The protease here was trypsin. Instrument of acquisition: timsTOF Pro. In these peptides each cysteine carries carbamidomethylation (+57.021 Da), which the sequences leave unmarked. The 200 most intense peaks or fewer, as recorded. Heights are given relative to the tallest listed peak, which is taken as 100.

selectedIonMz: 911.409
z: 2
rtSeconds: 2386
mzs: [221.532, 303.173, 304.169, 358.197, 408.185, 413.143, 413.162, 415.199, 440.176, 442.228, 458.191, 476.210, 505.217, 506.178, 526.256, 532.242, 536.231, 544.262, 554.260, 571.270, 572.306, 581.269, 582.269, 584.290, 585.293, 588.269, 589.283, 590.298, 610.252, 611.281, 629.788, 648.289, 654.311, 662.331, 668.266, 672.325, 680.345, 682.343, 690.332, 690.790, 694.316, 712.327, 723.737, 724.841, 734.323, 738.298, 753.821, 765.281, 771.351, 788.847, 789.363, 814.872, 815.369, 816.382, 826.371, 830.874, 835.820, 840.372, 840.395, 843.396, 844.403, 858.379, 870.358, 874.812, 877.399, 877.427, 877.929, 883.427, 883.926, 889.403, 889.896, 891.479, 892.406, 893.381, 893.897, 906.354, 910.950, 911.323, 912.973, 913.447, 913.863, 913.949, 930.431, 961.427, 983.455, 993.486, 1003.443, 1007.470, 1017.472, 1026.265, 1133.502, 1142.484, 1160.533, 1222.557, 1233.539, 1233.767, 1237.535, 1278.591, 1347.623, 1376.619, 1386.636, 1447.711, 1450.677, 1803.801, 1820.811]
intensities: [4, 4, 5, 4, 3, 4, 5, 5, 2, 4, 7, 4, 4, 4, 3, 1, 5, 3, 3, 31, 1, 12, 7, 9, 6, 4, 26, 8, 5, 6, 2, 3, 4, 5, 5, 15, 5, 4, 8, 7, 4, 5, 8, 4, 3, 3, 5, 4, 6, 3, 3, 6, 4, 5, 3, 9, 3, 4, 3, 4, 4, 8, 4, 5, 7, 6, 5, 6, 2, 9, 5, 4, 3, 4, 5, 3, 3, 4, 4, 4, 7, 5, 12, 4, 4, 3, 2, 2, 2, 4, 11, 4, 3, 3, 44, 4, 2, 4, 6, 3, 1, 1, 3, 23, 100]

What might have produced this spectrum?
GTSETLTN(deam)SSYVYDQR
Confidence in the match: confident, 98%

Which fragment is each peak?
303.173  y(2)
458.191  b(5)-H2O
571.270  b(6)-H2O
581.269  y(4)
582.269  y(4) 13C
589.283  b(6)
662.331  y(5)-H2O
672.325  b(7)-H2O
680.345  y(5)
690.332  b(7)
788.847  y(13)++
826.371  y(6)-NH3
843.396  y(6)
844.403  y(6) 13C
892.406  b(9)
930.431  y(7)
961.427  b(10)-H2O
1017.472  y(8)
1142.484  b(11)
1233.539  y(10)

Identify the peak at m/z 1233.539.
What appears at m/z 1233.539 is y(10), namely the last 10 residues (TNSSYVYDQR), charge 1+.